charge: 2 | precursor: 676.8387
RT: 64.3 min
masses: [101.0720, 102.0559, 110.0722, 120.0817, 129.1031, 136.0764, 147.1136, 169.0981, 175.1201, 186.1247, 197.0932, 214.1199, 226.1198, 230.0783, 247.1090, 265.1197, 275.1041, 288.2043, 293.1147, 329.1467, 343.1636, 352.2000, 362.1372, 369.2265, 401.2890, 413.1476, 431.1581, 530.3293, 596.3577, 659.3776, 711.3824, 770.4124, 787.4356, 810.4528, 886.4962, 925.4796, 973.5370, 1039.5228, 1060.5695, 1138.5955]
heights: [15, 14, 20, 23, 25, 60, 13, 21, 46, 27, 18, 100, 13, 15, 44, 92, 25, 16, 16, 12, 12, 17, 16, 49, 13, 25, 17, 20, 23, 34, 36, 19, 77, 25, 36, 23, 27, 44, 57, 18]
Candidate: EYSSVQEEIIR
ID confidence: 99%
Also possible: n/a
Elemental formula: C58H93N15O22
Calculated mass: 1351.6620 Da
Precursor error: +0.7 ppm
Intensity explained: 48%
Backbone bonds with an ion: 9 of 10
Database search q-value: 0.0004
From protein: Phosphatidylinositol 4,5-bisphosphate-binding protein (SLM2, A0A1D8PPT0)
Residues the ladder does not order: E1-Y2
Fragment assignments: {"Imm-Q": 101.0720, "a1": 102.0559, "Imm-Y": 136.0764, "y1": 175.1201, "a2": 265.1197, "b2-H2O": 275.1041, "y2": 288.2043, "b2": 293.1147, "b3-H2O": 362.1372, "y3": 401.2890, "y4": 530.3293, "y5": 659.3776, "y6-NH3": 770.4124, "y6": 787.4356, "y7": 886.4962, "y8": 973.5370, "y9": 1060.5695}
Looks chimeric with: VNVNDVDLNPPR [z=2] - b2 214.1199, y3 369.2265, y5 596.3577, y6 711.3824, y7 810.4528, y8 925.4796, y9 1039.5228, y10 1138.5955

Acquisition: The analysed material came from Candida albicans. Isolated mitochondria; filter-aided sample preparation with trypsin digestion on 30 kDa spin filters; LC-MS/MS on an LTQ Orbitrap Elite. Recorded for this sample: material: isolated mitochondria; extract: FASP trypsin digest. Digestion protease: trypsin. The fragmentation method was HCD, and the measurements were made on LTQ Orbitrap Elite.